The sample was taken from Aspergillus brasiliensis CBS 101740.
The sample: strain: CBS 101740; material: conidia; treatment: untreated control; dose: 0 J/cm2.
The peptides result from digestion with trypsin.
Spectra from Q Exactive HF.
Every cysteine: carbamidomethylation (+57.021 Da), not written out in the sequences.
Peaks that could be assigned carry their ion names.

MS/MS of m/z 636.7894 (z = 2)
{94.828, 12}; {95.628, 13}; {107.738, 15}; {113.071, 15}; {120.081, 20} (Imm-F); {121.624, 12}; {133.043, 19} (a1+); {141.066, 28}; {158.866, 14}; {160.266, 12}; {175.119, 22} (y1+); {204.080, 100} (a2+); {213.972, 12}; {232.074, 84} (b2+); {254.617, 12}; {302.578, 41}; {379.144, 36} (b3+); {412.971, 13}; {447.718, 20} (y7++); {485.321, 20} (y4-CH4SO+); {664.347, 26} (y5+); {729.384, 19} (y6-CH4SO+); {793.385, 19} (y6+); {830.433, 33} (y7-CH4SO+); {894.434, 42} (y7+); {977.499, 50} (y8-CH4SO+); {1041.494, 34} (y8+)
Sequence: CAFTEDVM[Oxidation]KR
Match probability: 99%
Modified residues: oxidation on M8
Chemical formula: C52H85N15O18S2
Intensity explained: 73%
Bond coverage: 5 of 9
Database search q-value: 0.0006
Protein's organism: Aspergillus brasiliensis
Observed mass: 1271.564 Da